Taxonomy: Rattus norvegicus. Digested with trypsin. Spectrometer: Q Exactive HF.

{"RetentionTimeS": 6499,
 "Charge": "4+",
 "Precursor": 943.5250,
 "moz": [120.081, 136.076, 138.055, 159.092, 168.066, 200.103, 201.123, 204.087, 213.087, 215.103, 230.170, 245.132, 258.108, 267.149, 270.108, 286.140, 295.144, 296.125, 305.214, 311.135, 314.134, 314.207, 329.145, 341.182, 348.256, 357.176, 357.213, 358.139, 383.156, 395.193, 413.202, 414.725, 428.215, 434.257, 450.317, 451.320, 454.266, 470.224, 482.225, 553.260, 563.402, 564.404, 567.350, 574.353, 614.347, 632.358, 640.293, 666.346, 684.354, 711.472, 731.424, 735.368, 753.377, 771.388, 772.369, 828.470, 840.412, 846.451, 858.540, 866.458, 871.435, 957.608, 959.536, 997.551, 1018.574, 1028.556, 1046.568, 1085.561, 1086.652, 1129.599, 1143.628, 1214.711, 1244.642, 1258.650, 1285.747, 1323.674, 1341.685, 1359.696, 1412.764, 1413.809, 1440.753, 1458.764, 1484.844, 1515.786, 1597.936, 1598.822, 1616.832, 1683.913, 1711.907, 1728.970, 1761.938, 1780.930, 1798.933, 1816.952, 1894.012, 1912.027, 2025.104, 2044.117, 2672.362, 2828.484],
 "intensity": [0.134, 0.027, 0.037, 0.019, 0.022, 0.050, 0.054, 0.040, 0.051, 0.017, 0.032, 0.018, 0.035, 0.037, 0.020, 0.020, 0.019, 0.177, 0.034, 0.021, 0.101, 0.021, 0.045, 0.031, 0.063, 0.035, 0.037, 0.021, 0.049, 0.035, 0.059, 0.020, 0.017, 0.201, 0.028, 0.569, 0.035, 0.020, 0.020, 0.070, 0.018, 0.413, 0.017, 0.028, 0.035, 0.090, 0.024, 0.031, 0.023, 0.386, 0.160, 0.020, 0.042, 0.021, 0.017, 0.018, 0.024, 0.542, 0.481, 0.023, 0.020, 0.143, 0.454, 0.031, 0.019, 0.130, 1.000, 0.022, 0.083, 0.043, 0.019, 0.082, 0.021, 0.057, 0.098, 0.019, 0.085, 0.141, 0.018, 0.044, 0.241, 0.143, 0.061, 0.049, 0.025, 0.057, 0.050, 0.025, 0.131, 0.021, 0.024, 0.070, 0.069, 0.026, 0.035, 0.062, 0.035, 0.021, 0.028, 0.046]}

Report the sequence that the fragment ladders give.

The neutral mass calculated from the precursor m/z 943.5250 and charge 4+ is 3770.071 Da.

The y ladder begins at 19.018 (water plus a proton) and is read from the C-terminus:
y1 451.320: +432.302 = K(+304.21)
y2 564.404: +113.084 = L/I
y3 711.472: +147.068 = F
y4 858.540: +147.068 = F
y5 957.608: +99.068 = V
y6 1086.652: +129.044 = E
y7 1214.711: +128.059 = Q
y8 1285.747: +71.036 = A
y9 1413.809: +128.062 = Q
y10 1484.844: +71.035 = A
y11 1597.936: +113.092 = L/I
y12 1728.970: +131.034 = M
Between the last y ion and the whole peptide (MH+): 2042.11 = a gap that this step does not resolve

We read the b series from the N-terminus, starting from a proton (1.007):
b1 434.257: +433.250 = E with the terminal +304.21
b3 632.358: +198.101 = a gap that fits P + T (order open)
b4 731.424: +99.066 = V
b5 846.451: +115.027 = D
b6 959.536: +113.085 = L/I
b7 1046.568: +87.032 = S
b8 1143.628: +97.060 = P
b9 1258.650: +115.022 = D
b10 1359.696: +101.046 = T
b11 1458.764: +99.068 = V
b12 1515.786: +57.022 = G
b13 1616.832: +101.046 = T
b15 1816.952: +200.120 = a gap that fits L/I + S, or T + V (order open)

Given the precursor mass, the b ion at 1816.952 and the y ion at 1728.970 break bonds that are 226.16 apart: perhaps L/I + L/I

These steps get as far as (+304.21)-E[198.101 Da]VDLSPDTVGT[200.120 Da][226.16 Da]MLAQAQEVFFLK(+304.21), leaving the gaps open. Leu and Ile weigh the same, so both are written L.

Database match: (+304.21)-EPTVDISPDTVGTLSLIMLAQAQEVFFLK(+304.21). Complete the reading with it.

PT weighs 198.100, for the gap of 198.101.
LS weighs 200.116, for the gap of 200.120.
LI weighs 226.168, for the gap of 226.16.
Peptide mass: 3770.071 Da (calculated).

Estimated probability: 0.99
Fragment matches: immonium F 120.081 | internal AQ 200.103 | internal TV 201.123 | internal PD 213.087 | internal VD 215.103 | internal IM 245.132 | internal QE 258.108 | internal FF-CO 267.149 | internal FF 295.144 | internal PDT-H2O 296.125 | tag ion 305.214 | internal AQE-H2O 311.135 | internal PDT 314.134 | internal LSL 314.207 | internal AQE 329.145 | internal QEV 357.176 | internal PTVD 413.202 | internal AQEV 428.215 | b1 434.257 | y1 451.320 | internal PDTVG 470.224 | y2 564.404 | b3-H2O 614.347 | b3 632.358 | y3 711.472 | b4 731.424 | b5 846.451 | y4 858.540 | y5 957.608 | b6 959.536 | a7 1018.574 | b7-H2O 1028.556 | b7 1046.568 | y6 1086.652 | b8 1143.628 | y7 1214.711 | b9 1258.650 | y8 1285.747 | b10-H2O 1341.685 | b10 1359.696 | y9 1413.809 | b11-H2O 1440.753 | b11 1458.764 | y10 1484.844 | b12 1515.786 | y11 1597.936 | b13-H2O 1598.822 | b13 1616.832 | b14-H2O 1711.907 | y12 1728.970 | b15-H2O 1798.933 | b15 1816.952 | b16-H2O 1912.027 | b17-H2O 2025.104